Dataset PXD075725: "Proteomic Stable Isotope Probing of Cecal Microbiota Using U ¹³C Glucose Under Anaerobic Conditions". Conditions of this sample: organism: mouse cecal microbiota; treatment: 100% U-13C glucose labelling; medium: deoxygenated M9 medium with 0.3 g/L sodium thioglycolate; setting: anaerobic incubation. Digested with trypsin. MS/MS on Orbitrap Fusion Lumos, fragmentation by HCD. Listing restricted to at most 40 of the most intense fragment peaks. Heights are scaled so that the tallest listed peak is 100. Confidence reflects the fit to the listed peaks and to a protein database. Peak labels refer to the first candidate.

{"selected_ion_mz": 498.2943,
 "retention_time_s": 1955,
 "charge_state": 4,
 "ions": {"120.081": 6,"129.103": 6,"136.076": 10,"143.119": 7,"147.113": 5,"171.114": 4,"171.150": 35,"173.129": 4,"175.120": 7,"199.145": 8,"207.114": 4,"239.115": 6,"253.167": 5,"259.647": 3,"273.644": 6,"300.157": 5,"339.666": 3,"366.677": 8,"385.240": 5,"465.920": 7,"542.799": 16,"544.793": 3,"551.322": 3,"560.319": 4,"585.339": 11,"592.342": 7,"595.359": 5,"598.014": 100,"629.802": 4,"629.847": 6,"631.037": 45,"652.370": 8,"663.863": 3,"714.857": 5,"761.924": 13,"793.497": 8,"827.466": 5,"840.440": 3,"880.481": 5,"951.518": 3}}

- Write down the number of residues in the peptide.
  Residues: 17.

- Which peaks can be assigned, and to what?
  598.014 (y15^3), 631.037 (y16^3), 171.150 (a2), 542.799 (y9^2), 761.924 (y13^2), 199.145 (b2), 793.497 (b7), 175.120 (y1), 385.240 (y6^2), 595.359 (int(PEVIR)), 560.319 (y14^3), 663.863 (y11^2)

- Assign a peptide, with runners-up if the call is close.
  VVIRPVEISNNPEVIRR [secure]

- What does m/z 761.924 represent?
  The peak at m/z 761.924 comes from y13^2, that is, the last 13 residues (PVEISNNPEVIRR), charge 2+.

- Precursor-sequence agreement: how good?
  -0.1 ppm, based on a calculated m/z of 498.2944.

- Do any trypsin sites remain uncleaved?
  The sequence shows 1: after R16.